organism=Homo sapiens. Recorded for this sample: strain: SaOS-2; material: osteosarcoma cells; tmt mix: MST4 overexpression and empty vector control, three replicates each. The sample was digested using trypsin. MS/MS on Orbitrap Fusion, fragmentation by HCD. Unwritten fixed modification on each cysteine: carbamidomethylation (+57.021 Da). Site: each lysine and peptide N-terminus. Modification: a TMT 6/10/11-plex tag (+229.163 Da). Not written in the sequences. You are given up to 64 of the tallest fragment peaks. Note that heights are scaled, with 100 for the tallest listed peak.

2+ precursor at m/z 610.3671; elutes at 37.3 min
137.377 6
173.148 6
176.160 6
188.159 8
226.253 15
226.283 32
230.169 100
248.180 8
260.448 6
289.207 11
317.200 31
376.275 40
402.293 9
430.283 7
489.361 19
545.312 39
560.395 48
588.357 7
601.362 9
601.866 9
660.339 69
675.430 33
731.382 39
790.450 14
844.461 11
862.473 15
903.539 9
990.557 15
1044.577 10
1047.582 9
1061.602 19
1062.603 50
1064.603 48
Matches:
#1 SLDDALK (almost certain)
Calculated monoisotopic mass: 1218.7225 Da
Error: -2.4 ppm
Explained intensity: 66%
Precursor neutral mass: 1218.720 Da
Assigned peaks:
137.377 6 unassigned
173.148 6 unassigned
176.160 6 unassigned
188.159 8 unassigned
226.253 15 unassigned
226.283 32 unassigned
230.169 100 tag ion
248.180 8 unassigned
260.448 6 unassigned
289.207 11 a1
317.200 31 b1
376.275 40 y1
402.293 9 a2
430.283 7 b2
489.361 19 y2
545.312 39 b3
560.395 48 y3
588.357 7 unassigned
601.362 9 p-H2O^2+
601.866 9 p-NH3^2+
660.339 69 b4
675.430 33 y4
731.382 39 b5
790.450 14 y5
844.461 11 b6
862.473 15 unassigned
903.539 9 y6
990.557 15 unassigned
1044.577 10 unassigned
1047.582 9 unassigned
1061.602 19 unassigned
1062.603 50 unassigned
1064.603 48 unassigned